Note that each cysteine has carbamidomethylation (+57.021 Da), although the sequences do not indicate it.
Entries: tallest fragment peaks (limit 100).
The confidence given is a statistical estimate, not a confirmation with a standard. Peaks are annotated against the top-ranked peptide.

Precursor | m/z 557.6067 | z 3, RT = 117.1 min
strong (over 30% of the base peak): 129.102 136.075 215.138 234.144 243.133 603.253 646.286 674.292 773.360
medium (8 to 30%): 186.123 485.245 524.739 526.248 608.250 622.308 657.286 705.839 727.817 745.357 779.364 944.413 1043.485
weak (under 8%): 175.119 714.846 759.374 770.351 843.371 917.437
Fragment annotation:
234.14 y2 +SK
526.25 y4 +YE
657.29 y5 +M
843.37 y6 +W
944.41 y7 +T
1043.49 y8 +V
714.85 y12^2
779.36 y13^2 +E
243.13 b2 +IE
129.10 y1-H2O
705.84 y12-H2O^2
770.35 y13-H2O^2
215.14 a2
186.12 int. GK
136.08 Imm-Y
Proposed peptide: IEEAGKVTWMYESK
Confidence: very high
Mass error: -2.3 ppm
Source protein: GST N-terminal domain-containing protein (PP_1822, Q88LV5)
Protein positions: 97-110
Precursor neutral mass: 1669.798 Da
Order not fixed by the main ion series: E3-K6, Y11-E12, S13-K14

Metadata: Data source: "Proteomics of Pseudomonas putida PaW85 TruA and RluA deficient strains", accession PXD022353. The sample was obtained from Pseudomonas putida KT2440. The sample: strain: PaW85 (KT2440 isogenic); material: whole cells; genotype: rluA deletion; medium: M9 glucose + casamino acids; time: mid-log phase. The proteins underwent trypsin digestion. Recorded on LTQ Orbitrap XL.